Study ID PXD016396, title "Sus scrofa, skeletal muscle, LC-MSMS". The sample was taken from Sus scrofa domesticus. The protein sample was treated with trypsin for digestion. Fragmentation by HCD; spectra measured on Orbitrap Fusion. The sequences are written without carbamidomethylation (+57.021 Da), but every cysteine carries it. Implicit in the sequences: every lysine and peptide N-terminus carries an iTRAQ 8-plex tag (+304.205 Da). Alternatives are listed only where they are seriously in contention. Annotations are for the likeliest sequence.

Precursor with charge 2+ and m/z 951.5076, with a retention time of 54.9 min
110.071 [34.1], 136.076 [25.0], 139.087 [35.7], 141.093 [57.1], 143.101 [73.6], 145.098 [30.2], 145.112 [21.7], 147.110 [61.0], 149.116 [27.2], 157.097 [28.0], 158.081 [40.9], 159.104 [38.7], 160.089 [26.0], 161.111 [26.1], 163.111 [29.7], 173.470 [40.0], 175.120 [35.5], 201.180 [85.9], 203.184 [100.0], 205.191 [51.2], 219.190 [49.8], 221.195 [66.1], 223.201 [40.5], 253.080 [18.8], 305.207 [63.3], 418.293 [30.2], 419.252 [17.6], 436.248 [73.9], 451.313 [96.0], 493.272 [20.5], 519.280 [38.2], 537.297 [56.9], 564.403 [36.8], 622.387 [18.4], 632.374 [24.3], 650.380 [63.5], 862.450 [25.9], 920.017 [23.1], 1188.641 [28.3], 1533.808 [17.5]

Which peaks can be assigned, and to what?
cleaved tag (305.207); b1+ (436.248); y1+ (451.313); b2-H2O+ (519.280); b2+ (537.297); y2+ (564.403); a3+ (622.387); b3-H2O+ (632.374); b3+ (650.380); b5+ (862.450)

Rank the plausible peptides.
MTLPDVDM[+15.9949]DLK
Estimated confidence: 99%

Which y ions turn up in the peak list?
y1 and y2.

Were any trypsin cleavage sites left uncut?
There are none.